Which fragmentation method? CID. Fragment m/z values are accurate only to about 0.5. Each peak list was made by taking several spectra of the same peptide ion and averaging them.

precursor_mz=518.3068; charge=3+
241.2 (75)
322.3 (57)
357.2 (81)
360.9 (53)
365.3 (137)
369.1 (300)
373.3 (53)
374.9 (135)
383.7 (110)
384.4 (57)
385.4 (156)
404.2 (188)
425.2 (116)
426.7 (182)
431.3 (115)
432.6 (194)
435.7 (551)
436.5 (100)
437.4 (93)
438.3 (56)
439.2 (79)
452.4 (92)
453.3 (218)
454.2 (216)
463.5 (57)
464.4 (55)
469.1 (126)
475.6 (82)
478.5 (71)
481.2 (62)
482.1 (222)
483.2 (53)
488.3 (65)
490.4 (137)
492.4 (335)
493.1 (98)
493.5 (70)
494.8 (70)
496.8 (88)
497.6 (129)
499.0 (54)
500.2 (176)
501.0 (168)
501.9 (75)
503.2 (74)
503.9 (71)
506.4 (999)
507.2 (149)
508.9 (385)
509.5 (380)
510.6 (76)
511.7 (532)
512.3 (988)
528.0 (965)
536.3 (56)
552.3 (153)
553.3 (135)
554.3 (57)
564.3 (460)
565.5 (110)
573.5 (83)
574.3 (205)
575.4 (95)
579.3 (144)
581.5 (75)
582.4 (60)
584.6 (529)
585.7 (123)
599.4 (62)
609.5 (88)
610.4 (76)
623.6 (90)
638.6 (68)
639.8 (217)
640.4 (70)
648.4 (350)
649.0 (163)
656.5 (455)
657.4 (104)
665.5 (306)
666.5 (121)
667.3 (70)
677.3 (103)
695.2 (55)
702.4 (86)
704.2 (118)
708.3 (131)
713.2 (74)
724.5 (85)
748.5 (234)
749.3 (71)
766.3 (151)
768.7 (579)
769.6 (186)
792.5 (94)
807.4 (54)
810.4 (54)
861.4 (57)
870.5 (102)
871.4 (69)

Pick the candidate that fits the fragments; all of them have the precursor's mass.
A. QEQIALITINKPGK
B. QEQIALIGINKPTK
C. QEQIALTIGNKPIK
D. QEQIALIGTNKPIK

Answer: C (QEQIALTIGNKPIK).

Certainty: 99%
Marked peaks: 512.3 = precursor-H2O(3+), 528.0 = y(10)(2+), 435.7 = y(8)(2+), 584.6 = y(11)(2+), 656.5 = y(6), 648.4 = y(12)(2+), 492.4 = y(9)(2+), 369.1 = b(3)-NH3, 385.4 = y(7)(2+), 552.3 = b(5)-H2O, 704.2 = b(13)(2+) or y(13)-H2O(2+), 657.4 = y(6) 13C, 870.5 = y(8), 357.2 = y(3), 871.4 = y(8) 13C, 481.2 = b(4)-H2O, 599.4 = y(5)